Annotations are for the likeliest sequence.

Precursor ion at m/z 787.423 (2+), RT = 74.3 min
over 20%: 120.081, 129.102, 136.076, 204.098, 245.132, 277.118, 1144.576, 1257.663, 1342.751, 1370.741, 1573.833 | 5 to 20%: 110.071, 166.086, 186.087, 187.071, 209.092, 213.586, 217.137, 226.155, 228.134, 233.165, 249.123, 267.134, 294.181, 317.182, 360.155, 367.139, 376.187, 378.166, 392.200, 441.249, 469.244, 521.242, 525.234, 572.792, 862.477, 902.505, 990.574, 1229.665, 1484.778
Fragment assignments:
120.081	immonium F
186.087	y2-H2O
187.071	y2-NH3
204.098	y2
209.092	b2
294.181	a3
317.182	y3
376.187	int LFD
441.249	a4
469.244	b4
572.792	b9++
862.477	y7
990.574	y8
1144.576	b9
1229.665	a10
1257.663	b10
1342.751	a11
1370.741	b11
1484.778	b12
1573.833	precursor
Potential peptides:
1. [-17.0265]-QPLFDKRFEIINA (prob. 99%)
Modified residues: cyclisation to pyroglutamate on the N-terminus
Share of listed intensity explained: 64%
Cleavages seen: 8 of 12
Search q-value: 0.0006
From protein: Nucleosome assembly protein 1-like 1 (NAP1L1, P55209)
Taxon: Homo sapiens
Neutral mass: 1572.831 Da

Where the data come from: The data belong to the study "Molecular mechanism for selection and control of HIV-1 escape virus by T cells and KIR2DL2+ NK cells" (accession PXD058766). Species listed for the study: Homo sapiens and Human immunodeficiency virus 1. Sample conditions: strain: CD4.221-C*12:02; material: B lymphoblastoid cells; treatment: HIV-1 NL4-3 PolV472A infection; genotype: virus Pol V472A mutant; time: 3 days post infection; extract: HLA class I peptides (W6/32 immunoprecipitation); fraction: even fraction pool. Keep in mind that nobody digested this sample with a protease before measuring it. Data were collected on Q Exactive HF.